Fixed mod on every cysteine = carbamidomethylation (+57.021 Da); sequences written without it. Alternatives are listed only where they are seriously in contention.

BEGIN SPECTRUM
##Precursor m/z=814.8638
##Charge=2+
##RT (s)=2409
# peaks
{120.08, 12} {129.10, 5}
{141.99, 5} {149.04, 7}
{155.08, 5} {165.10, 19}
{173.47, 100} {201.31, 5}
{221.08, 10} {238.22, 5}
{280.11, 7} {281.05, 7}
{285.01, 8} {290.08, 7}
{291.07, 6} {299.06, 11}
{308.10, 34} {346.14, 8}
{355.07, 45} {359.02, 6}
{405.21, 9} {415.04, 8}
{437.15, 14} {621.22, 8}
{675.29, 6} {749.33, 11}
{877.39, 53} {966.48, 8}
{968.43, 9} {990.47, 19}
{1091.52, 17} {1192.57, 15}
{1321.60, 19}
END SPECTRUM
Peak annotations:
* 405.21 = y4
* 749.33 = y7
* 877.39 = y9
* 990.47 = y10
* 1091.52 = y11
* 1192.57 = y12
* 1321.60 = y13
* 308.10 = b2
* 437.15 = b3
* 129.10 = y1-18
* 621.22 = b5-18
* 280.11 = a2
* 120.08 = immonium F
Best hit: FCETTIGATNESNGK
How sure: 99%
Alternative assignments: none found
Modifications: only the fixed ones | Calculated mass: 1627.7148 Da | Explained intensity: 44% | Cleavages seen: 7 of 14 | Neutral mass: 1627.713 Da | Stretches of unproven order: F1-C2, G7-A8, T9-E11, S12-K15

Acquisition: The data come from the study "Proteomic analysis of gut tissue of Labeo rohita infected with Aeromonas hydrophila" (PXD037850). Species sampled: Labeo rohita. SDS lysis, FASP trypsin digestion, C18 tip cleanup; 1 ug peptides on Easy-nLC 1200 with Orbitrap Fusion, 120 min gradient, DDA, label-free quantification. Recorded for this sample: material: intestine tissue; treatment: vehicle (PBS injection); time: 48 hours post infection. The sample was digested using trypsin. Spectra were acquired by HCD fragmentation; the instrument was Orbitrap Fusion.